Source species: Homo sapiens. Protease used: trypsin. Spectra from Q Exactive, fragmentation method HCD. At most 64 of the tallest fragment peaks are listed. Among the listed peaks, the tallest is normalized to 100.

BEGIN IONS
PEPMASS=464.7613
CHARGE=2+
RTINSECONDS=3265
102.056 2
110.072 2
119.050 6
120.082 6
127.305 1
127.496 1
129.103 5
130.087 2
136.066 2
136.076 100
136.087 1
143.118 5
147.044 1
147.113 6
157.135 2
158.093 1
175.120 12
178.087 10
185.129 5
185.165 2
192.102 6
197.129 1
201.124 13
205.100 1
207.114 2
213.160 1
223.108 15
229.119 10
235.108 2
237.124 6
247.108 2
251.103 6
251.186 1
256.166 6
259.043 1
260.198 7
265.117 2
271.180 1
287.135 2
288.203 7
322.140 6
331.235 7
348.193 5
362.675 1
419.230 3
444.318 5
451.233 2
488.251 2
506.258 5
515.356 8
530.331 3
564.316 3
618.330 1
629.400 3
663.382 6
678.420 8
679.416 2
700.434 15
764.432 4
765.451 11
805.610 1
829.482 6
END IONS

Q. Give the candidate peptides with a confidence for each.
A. YSYALALK
P(correct): 99%

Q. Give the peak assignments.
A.
129.103 → y1-H2O
130.087 → y1-NH3
136.076 → immonium Y
147.113 → y1
157.135 → internal AL-CO
185.129 → internal AL
207.114 → internal YA-CO
223.108 → a2
235.108 → internal YA
251.103 → b2
256.166 → internal ALA
260.198 → y2
322.140 → internal SYA
331.235 → y3
348.193 → internal YAL
419.230 → internal YALA
444.318 → y4
515.356 → y5
678.420 → y6
765.451 → y7

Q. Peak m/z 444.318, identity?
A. mz=444.318; ion=y4; description=the last 4 residues (LALK), charge 1+

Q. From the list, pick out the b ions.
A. b2.

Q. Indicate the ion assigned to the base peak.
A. For m/z 136.076, the assignment is immonium Y: the immonium ion of tyrosine.